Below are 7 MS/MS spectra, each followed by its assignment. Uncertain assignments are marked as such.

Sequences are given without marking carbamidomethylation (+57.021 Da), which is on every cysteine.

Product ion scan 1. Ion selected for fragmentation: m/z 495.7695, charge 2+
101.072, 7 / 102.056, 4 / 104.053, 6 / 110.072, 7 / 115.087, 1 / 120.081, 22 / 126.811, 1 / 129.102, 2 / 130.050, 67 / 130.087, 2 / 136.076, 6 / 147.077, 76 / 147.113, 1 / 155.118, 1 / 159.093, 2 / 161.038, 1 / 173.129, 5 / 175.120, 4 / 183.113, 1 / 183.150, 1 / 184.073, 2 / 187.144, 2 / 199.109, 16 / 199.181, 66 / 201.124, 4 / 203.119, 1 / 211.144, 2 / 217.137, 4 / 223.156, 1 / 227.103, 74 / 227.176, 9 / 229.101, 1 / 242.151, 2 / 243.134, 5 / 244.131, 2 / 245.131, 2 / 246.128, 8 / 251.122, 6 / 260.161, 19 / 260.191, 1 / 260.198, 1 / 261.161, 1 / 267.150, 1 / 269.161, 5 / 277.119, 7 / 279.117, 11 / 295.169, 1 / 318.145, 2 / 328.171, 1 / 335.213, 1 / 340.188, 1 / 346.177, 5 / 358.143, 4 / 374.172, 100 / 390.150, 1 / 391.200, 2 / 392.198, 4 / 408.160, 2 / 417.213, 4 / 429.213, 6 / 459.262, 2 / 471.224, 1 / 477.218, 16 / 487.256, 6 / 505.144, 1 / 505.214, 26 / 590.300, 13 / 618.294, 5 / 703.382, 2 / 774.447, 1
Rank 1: unknown

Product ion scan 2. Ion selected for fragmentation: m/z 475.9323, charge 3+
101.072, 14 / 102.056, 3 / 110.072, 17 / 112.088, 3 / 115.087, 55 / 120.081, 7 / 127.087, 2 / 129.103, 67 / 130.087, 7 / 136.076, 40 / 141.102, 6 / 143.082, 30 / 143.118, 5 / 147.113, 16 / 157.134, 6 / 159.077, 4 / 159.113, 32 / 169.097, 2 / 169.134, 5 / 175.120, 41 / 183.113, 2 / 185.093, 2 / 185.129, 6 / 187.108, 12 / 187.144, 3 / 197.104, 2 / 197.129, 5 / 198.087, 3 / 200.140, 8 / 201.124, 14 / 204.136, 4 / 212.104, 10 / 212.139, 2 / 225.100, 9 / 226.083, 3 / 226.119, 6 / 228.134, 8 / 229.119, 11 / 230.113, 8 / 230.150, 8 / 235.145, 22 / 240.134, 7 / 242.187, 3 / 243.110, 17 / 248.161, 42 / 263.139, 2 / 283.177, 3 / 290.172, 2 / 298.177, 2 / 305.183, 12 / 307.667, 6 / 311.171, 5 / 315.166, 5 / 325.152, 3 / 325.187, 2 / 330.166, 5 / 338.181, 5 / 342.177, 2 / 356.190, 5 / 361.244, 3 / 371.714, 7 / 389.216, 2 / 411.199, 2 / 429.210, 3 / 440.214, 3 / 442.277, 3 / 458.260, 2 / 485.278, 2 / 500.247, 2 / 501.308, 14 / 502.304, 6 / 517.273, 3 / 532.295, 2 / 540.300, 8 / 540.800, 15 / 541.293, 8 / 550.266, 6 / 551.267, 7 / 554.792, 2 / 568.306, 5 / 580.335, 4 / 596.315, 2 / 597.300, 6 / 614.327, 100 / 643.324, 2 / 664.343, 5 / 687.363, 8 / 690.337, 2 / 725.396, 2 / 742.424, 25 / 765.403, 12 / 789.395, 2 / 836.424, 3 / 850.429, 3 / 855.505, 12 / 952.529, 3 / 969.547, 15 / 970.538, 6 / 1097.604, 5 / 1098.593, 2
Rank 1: not identified

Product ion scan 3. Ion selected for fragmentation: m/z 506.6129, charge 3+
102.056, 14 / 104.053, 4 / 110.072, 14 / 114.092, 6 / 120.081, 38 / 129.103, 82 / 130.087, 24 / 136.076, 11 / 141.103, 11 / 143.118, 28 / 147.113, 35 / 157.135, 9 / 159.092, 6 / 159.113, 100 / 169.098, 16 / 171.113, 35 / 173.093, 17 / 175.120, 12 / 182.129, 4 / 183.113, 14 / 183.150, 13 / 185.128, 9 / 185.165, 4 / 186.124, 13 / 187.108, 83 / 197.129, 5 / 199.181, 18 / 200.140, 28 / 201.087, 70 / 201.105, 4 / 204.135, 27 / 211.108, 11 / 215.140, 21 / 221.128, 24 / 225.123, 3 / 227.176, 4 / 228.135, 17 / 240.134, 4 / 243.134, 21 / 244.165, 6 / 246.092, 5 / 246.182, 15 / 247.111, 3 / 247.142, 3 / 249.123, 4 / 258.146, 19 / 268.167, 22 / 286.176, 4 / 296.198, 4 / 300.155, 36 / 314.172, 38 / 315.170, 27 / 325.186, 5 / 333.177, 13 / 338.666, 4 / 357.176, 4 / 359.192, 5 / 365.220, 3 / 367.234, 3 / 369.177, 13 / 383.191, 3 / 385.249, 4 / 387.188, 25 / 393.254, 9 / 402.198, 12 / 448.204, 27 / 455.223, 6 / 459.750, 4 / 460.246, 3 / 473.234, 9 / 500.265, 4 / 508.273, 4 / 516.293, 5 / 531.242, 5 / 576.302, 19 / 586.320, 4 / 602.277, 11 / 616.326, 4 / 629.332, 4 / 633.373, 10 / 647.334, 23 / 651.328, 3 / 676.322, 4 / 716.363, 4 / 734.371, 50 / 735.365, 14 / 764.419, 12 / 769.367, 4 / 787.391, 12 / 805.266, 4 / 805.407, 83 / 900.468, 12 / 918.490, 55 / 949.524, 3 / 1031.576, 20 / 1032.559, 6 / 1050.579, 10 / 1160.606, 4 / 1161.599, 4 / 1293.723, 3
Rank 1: no reliable match

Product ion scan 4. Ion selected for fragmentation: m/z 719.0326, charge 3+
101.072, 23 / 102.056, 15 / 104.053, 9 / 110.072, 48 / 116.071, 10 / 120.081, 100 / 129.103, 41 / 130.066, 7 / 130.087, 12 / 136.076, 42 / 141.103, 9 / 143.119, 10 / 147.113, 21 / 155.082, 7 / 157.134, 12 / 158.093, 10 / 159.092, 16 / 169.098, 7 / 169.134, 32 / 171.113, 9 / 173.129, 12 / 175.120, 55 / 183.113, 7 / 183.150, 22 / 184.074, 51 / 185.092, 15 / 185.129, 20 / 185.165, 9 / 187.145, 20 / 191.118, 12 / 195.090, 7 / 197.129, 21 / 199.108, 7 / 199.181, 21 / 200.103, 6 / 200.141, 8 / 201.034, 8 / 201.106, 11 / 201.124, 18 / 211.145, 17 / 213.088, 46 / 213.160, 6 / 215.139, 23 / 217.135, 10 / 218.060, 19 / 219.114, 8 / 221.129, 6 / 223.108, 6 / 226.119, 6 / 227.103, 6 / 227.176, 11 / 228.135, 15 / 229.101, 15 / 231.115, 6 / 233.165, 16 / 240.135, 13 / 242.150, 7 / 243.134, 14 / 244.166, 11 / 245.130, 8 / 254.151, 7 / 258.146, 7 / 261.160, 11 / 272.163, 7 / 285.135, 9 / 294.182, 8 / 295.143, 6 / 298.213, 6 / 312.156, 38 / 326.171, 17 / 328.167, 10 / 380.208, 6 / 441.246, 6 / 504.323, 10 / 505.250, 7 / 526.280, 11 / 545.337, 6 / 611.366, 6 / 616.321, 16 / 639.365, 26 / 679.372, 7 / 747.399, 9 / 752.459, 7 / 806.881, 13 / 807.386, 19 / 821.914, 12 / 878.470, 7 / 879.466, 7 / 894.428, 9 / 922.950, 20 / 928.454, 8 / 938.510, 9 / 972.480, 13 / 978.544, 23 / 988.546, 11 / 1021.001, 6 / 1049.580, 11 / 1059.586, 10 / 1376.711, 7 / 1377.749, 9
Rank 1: no confident match

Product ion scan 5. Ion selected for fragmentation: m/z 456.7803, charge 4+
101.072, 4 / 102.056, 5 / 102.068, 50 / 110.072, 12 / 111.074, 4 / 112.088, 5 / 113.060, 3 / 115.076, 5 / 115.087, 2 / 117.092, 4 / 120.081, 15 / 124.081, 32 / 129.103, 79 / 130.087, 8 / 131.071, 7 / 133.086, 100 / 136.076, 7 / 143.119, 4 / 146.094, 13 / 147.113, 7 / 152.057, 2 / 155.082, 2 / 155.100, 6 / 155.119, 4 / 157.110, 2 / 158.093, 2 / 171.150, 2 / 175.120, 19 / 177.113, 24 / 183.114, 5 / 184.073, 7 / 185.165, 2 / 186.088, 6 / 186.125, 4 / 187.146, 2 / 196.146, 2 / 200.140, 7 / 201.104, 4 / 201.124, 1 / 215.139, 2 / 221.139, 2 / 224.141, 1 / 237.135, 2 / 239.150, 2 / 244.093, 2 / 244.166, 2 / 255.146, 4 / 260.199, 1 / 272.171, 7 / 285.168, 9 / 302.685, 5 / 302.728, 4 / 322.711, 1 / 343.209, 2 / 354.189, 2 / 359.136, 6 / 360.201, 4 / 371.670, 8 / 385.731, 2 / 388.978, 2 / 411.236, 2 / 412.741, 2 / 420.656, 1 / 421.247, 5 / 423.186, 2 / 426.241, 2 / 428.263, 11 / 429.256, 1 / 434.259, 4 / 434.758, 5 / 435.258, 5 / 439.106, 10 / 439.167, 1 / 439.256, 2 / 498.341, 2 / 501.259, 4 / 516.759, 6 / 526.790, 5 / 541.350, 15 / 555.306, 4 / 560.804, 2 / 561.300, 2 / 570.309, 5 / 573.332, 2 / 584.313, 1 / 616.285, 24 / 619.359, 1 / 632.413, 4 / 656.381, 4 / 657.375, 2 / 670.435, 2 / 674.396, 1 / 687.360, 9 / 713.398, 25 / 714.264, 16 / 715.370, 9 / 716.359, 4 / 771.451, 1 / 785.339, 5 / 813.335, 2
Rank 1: not identified

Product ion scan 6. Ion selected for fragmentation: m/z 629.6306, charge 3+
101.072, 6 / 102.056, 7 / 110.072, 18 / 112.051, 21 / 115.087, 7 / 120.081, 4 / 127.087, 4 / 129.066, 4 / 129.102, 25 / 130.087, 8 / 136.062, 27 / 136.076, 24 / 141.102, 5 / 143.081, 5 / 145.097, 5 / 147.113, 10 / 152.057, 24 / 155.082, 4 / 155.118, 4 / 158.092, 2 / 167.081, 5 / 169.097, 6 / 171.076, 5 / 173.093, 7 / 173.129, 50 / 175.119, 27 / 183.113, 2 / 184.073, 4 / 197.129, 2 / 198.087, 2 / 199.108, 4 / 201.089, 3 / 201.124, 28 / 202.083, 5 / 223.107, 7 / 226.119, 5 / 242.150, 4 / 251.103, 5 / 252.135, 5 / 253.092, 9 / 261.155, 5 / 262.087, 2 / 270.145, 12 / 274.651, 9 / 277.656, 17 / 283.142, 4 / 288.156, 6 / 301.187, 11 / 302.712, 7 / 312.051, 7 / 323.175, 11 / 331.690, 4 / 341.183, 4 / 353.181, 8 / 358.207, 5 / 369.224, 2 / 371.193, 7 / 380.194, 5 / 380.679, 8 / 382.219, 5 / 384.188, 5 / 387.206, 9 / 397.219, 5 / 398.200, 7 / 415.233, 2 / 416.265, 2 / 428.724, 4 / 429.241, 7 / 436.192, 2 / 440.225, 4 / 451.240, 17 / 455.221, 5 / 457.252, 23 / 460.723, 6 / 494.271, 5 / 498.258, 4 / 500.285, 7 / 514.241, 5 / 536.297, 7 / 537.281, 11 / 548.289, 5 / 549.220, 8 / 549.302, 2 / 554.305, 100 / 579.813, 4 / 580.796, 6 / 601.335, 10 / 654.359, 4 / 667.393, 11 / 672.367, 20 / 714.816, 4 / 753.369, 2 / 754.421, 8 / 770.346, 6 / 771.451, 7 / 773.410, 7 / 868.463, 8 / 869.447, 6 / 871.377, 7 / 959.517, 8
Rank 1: not identified

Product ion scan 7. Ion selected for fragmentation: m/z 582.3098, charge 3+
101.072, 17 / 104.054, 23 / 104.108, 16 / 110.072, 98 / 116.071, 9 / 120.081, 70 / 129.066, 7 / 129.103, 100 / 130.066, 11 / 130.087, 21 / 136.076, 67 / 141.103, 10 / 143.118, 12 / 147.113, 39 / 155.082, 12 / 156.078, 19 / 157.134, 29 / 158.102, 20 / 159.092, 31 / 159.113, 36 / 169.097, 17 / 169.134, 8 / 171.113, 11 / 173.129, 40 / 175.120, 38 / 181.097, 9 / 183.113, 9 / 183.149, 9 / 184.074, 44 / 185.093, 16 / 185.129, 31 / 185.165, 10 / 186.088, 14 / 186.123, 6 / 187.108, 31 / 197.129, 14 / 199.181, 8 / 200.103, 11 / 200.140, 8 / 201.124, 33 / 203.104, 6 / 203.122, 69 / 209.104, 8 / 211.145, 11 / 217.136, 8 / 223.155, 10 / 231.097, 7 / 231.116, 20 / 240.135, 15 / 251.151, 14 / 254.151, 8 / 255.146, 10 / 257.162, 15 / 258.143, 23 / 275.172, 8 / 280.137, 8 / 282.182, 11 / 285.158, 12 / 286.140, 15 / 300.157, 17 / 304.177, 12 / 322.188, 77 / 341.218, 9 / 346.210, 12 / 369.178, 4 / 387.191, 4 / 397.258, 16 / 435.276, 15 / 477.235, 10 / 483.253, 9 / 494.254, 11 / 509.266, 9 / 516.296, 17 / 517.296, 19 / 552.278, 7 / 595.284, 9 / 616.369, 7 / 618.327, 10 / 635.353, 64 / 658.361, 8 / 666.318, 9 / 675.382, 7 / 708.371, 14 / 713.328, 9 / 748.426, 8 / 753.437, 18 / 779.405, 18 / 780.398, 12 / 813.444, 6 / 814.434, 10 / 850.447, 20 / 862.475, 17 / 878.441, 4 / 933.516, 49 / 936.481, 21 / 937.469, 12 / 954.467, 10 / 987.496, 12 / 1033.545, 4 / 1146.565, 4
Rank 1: none found

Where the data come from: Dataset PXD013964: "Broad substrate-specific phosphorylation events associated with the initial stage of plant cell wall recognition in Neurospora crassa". In terms of species, the sample is from Neurospora crassa. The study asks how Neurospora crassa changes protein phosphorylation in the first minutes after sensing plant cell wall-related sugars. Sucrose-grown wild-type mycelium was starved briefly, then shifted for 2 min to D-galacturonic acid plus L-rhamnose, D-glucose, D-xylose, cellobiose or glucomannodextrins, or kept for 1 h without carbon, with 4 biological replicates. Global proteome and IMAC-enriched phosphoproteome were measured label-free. The protease used was trypsin. MS used: Q Exactive.